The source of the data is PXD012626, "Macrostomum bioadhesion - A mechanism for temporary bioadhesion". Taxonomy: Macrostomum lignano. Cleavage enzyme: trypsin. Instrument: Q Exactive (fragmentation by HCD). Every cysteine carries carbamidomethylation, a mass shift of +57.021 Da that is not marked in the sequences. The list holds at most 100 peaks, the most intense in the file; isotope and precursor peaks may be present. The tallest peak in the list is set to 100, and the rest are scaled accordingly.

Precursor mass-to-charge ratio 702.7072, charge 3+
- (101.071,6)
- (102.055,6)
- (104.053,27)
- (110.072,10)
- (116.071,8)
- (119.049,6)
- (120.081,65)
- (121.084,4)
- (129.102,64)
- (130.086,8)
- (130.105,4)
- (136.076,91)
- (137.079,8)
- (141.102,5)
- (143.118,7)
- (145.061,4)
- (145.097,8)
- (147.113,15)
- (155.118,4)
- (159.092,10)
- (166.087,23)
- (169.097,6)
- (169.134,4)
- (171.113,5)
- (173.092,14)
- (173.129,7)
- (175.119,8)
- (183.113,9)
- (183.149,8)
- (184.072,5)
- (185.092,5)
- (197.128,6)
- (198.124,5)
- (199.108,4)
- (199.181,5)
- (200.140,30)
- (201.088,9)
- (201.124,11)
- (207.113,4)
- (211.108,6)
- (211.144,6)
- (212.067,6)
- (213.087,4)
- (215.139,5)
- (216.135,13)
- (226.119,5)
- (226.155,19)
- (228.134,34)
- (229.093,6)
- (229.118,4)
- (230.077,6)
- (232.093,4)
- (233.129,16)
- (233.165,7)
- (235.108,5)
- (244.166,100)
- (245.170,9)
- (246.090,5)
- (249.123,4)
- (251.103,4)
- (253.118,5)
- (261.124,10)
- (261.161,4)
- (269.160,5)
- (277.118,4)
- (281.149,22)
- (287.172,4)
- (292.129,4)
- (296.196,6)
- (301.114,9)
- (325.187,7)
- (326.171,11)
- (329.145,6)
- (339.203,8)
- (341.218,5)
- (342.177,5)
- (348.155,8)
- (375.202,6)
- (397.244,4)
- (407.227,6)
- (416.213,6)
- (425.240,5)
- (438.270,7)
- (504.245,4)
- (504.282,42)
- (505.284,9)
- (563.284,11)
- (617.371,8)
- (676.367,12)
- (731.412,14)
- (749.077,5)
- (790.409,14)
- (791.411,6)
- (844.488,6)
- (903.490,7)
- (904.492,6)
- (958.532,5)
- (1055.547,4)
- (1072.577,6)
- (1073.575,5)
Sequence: SKAEFINIMNNLNLPYPK
P(correct): 0.99
Modifications: none
Precursor mass error: +0.9 ppm
Bonds covered: 16 of 17
Precursor neutral mass: 2105.100 Da
What each peak is: 244.17 [y2], 136.08 [immonium Y], 120.08 [immonium F], 129.10 [y1-H2O], 504.28 [y4], 228.13 [int. IN], 200.14 [int. KA], 104.05 [immonium M], 226.16 [y2-H2O], 233.13 [int. PY-CO], 147.11 [y1], 790.41 [b7], 173.09 [int. AE-CO], 731.41 [y6], 216.14 [b2], 676.37 [b6], 563.28 [b5], 261.12 [int. PY], 245.17 [y2 isotope], 201.09 [int. AE], 505.28 [y4 isotope], 137.08 [immonium Y isotope], 130.09 [y1-NH3], 183.15 [int. LP-CO], 617.37 [y5], 348.16 [int. AEF], 233.17 [int. FI-CO], 325.19 [int. NLP], 903.49 [b8], 438.27 [int. LNLP], 375.20 [int. FIN], 791.41 [b7 isotope], 407.23 [y3], 229.09 [int. NN], 102.06 [immonium E], 1072.58 [y9], 211.14 [int. LP], 844.49 [y7], 904.49 [b8 isotope], 416.21 [b4], 342.18 [int. NNL], 246.09 [int. MN], 269.16 [b3-H2O], 198.12 [b2-H2O], 341.22 [int. INI], 1073.58 [y9 isotope], 958.53 [y8], 199.11 [b2-NH3], 504.25 [int. EFIN], 287.17 [b3], 121.08 [immonium F isotope], 130.11 [y1-H2O isotope], 277.12 [int. EF], 1055.55 [y9-NH3], 261.16 [int. FI], 249.12 [int. EF-CO]